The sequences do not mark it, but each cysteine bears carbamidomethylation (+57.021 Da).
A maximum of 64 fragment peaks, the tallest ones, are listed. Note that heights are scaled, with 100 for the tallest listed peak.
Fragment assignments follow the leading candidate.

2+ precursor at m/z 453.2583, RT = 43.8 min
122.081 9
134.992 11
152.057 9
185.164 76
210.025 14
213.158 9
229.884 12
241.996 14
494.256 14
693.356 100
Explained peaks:
- 185.16: a2
- 213.16: b2
- 494.26: y4
- 693.36: y6
Call: LVAQFAEK
Reliability: fairly confident
Modifications: none
Precursor error: +0.3 ppm
Bonds covered: 2 of 7
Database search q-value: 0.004
Source protein: Small ribosomal subunit protein uS14 (rpsN, Q9KNZ7)
Location: 16-23

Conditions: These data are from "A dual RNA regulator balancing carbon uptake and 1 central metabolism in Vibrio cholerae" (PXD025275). The sample is from Vibrio cholerae O1 biovar El Tor str. N16961. Sample details: material: cell lysate immunoprecipitate; genotype: wild type with empty vector control; treatment: anti-FLAG pull-down; medium: LB; time: mid-log phase. The sample was digested using trypsin. Instrument and fragmentation method: Q Exactive Plus, HCD.